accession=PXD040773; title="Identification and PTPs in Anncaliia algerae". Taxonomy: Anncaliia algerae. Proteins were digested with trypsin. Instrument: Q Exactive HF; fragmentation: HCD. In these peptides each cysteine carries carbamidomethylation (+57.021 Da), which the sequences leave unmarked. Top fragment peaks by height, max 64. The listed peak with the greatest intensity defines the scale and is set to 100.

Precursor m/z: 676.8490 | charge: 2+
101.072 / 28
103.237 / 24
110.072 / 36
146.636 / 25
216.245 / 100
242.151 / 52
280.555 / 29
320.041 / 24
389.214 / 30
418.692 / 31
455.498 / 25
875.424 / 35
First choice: AVAVHGGVSADNQK
Chance of being right: 60%
Observed mass: 1351.683 Da
What each peak is: 101.072: imm. Q, 110.072: imm. H, 242.151: b3, 389.214: y3, 875.424: y9